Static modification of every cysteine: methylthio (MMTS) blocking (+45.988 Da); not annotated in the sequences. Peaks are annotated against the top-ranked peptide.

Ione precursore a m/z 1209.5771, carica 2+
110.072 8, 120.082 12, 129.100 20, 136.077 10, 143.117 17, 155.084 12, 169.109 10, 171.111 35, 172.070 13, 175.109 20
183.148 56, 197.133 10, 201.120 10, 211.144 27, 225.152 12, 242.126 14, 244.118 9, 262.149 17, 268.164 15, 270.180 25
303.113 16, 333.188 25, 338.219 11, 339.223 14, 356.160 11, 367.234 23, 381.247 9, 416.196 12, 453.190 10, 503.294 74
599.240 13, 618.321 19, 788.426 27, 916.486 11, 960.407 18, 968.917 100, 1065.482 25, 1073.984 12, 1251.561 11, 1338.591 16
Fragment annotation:
y(2) +SR 262.149
y(3) +A 333.188
y(5) +GL 503.294
y(6) +D 618.321
y(8) +GL 788.426
y(9) +Q 916.486
y(10) +C 1065.482
y(11) +W 1251.561
y(12) +S 1338.591
b(2) +GL 171.111
b(3) +V 270.180
b(4) +P 367.234
a(2) 143.117
Best candidate: GLVPLVGSNNESWCQGLDGLASR
ID confidence: firm
Molecular formula: C102H164N30O34S2; Precursor mass error: -2.9 ppm; Residues the ladder does not order: G1-L2, L5-E11, G16-L17, G19-L20, S22-R23

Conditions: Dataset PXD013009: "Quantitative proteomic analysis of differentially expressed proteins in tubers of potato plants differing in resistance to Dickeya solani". The sample is from Solanum tuberosum. Conditions of this sample: material: tuber tissue. Proteolysis was carried out with trypsin. Analysis was carried out on Q Exactive.